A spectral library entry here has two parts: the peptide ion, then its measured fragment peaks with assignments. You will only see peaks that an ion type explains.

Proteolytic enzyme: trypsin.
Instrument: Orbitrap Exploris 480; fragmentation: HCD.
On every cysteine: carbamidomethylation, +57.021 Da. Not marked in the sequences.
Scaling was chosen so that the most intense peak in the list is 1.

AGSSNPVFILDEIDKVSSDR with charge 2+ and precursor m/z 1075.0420
867.46 [1.000][y15²⁺ M+1] 1276.64 [0.943][y11] 866.96 [0.845][y15²⁺]
1536.79 [0.734][y13] 1389.72 [0.632][y12] 1163.55 [0.591][y10]
1066.53 [0.505][parent-NH3²⁺] 1732.92 [0.462][y15] 691.37 [0.382][y6]
464.21 [0.353][y4] 1048.53 [0.340][y9] 175.12 [0.308][y1]
873.45 [0.244][b9] 596.27 [0.236][b7-NH3] 760.36 [0.236][b8]
417.17 [0.226][b5] 613.29 [0.221][b7] 806.40 [0.218][y7]
924.48 [0.168][y16²⁺ M+1] 399.16 [0.157][b5-H2O] 563.28 [0.155][y5]
400.14 [0.148][b5-NH3] 743.34 [0.137][b8-NH3] 923.98 [0.135][y16²⁺]
919.48 [0.132][y8] 497.20 [0.117][b6-NH3] 344.20 [0.106][internal PVF]
742.35 [0.104][b8-H2O] 595.29 [0.103][b7-H2O] 1635.85 [0.103][y14]
768.90 [0.102][y13²⁺] 514.23 [0.098][b6] 377.18 [0.092][y3]
1686.88 [0.092][b16 M+1] 967.49 [0.091][y17²⁺] 169.13 [0.091][internal PV-CO]
855.44 [0.086][b9-H2O] 1102.56 [0.085][b11 M+1] 986.53 [0.084][b10]
457.28 [0.084][internal PVFI] 216.10 [0.080][b3] 197.13 [0.068][internal PV]
732.37 [0.066][a8] 285.12 [0.064][b4-H2O] 1685.86 [0.064][b16]
1101.56 [0.064][b11] 496.22 [0.055][b6-H2O] 1459.73 [0.051][b14 M+1]
311.17 [0.048][internal NPV] 289.11 [0.044][internal SSN] 858.45 [0.044][y15-NH3²⁺]
1974.98 [0.043][b19] 1458.72 [0.042][b14]
P(correct): 99%